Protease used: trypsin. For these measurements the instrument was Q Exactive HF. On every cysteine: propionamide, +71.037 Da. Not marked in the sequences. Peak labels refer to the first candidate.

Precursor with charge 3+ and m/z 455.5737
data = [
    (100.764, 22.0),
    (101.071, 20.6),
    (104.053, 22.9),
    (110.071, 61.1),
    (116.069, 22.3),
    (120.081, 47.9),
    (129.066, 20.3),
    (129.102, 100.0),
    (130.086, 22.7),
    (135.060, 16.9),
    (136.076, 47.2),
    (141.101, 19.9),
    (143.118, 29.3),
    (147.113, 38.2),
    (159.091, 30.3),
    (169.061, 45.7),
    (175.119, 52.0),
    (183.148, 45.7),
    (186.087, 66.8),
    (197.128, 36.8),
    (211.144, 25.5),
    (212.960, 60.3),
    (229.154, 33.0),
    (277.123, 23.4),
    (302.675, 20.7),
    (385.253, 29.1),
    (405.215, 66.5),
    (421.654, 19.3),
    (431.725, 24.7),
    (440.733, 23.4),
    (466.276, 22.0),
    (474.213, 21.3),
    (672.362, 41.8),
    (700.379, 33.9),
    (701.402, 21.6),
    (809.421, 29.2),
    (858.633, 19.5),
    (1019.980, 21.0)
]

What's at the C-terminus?
The residue is arginine (R).

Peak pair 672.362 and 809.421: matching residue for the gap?
Observed difference: 137.059. Matching residue: histidine (H). Residue mass: 137.059.

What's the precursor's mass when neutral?
With 1.00728 as the proton mass, (m/z − 1.00728) × 3 = 1363.699 Da.

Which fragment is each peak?
101.07	imm(Q)
110.07	imm(H)
159.09	imm(W)
169.06	b2-NH3
175.12	y1
186.09	b2
385.25	y3
405.22	y7++
431.73	y8-H2O++
440.73	y8++
672.36	y6
809.42	y7

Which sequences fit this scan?
GQLWAHSAEPLR (prob. 0.99)